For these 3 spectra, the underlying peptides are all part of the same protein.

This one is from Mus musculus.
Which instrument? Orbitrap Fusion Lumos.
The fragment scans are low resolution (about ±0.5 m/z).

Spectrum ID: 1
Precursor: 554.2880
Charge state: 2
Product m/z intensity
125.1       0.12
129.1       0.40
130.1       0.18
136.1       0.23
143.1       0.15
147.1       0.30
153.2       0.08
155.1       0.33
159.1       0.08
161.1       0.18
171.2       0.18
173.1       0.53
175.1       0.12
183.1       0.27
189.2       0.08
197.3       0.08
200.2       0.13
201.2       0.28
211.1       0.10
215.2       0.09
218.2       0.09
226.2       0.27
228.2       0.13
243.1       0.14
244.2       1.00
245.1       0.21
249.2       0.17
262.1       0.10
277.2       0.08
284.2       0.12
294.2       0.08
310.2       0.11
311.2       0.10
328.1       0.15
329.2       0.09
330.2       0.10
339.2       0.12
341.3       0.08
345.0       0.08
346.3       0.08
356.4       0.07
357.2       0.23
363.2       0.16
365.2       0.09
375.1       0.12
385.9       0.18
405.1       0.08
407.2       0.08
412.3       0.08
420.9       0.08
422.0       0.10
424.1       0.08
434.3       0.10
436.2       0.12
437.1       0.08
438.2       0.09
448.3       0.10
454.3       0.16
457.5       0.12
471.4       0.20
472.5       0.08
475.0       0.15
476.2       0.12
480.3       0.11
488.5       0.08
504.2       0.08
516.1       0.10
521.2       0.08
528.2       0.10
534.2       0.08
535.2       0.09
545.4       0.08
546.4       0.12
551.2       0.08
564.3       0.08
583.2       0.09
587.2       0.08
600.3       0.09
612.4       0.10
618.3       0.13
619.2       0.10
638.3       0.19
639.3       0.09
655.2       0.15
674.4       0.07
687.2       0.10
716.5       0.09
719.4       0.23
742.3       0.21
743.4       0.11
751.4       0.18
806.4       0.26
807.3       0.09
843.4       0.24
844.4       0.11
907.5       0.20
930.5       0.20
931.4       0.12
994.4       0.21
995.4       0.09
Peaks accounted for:
147.1	y1+
244.2	y2+
357.2	y3+
471.4	y4+
618.3	y5+
719.4	y6+
806.4	y7+
907.5	y8+
994.4	y9+
201.2	b2+
751.4	b7+
129.1	y1-H2O+
226.2	y2-H2O+
183.1	b2-H2O+
284.2	b3-H2O+
173.1	a2+
454.3	y4-NH3+ or y8++
545.4	parent-H2O++
472.5	y4+ isotope
807.3	y7+ isotope
995.4	y9+ isotope
Leading candidate: LSTSTM(+15.99)NLPK (confident)

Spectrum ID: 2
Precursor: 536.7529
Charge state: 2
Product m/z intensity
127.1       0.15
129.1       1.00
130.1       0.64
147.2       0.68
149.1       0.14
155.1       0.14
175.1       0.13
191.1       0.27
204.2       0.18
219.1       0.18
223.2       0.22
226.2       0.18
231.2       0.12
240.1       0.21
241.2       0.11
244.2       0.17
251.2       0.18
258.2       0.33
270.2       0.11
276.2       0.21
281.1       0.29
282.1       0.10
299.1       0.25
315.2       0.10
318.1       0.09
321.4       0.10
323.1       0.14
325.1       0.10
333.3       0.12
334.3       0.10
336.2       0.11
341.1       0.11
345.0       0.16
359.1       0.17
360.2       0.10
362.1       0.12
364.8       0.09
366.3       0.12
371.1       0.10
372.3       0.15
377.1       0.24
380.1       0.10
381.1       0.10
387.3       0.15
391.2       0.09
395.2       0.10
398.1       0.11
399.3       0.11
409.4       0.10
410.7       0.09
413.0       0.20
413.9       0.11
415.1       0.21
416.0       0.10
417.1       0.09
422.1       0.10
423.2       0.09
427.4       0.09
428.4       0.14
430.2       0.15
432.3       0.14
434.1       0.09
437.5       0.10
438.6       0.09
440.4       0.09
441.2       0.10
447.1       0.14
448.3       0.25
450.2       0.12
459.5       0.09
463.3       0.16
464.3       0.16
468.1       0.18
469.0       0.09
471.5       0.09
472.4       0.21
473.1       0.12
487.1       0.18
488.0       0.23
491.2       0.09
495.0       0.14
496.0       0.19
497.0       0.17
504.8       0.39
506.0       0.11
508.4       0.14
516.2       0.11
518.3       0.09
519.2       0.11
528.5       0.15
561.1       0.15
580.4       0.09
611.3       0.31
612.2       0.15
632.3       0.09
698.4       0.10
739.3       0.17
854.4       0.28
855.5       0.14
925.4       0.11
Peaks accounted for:
147.2	y1+
276.2	y2+
377.1	y3+
448.3	y4+
611.3	y5+
739.3	y6+
854.4	y7+
925.4	y8+
219.1	b2+
129.1	y1-H2O+
258.2	y2-H2O+
191.1	a2+
612.2	y5+ isotope
855.5	y7+ isotope
Leading candidate: M(+15.99)ADKYATEK (confident)

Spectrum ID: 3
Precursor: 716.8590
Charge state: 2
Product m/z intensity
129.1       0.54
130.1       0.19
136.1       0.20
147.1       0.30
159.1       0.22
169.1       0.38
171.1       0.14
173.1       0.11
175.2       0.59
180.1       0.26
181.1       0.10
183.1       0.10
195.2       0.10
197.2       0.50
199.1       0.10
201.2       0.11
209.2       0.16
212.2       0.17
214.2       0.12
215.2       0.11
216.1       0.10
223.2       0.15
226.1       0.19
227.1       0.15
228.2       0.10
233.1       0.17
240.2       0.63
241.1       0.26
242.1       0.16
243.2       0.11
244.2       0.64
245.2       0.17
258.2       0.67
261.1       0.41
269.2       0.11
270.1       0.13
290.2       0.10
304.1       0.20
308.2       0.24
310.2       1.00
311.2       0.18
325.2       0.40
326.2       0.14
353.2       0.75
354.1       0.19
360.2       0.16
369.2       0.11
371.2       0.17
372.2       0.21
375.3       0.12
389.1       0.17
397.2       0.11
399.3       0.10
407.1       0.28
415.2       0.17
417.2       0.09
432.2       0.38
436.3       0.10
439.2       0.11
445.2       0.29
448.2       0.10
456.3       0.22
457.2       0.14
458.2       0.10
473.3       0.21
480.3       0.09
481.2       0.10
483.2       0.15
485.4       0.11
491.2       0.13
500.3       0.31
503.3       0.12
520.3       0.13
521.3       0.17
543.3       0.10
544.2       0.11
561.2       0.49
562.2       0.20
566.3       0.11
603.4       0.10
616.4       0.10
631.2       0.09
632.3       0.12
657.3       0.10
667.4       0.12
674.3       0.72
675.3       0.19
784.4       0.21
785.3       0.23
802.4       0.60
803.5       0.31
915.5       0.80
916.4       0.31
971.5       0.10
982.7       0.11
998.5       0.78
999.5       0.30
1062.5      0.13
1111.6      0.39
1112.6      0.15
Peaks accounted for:
175.2	y1+
304.1	y2+
432.2	y3+
561.2	y4+
674.3	y5+
802.4	y6+
915.5	y7+
1062.5	y8+
258.2	b2+
371.2	b3+
415.2	y3-NH3+
544.2	y4-NH3+
784.4	y6-H2O+
785.3	y6-NH3+
240.2	b2-H2O+
353.2	b3-H2O+
500.3	b4-H2O+
1111.6	b9-H2O+
562.2	y4+ isotope
675.3	y5+ isotope
803.5	y6+ isotope
916.4	y7+ isotope
1112.6	b9-H2O+ isotope
Leading candidate: EQIM(+15.99)LQIEQER (confident)

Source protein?
MAP7 domain-containing protein 2 (Map7d2, A2AG50).

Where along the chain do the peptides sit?
LSTSTMNLPK (219-228), MADKYATEK (406-414), EQIMLQIEQER (573-583).

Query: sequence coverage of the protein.
30 of the 781 residues, or 4%.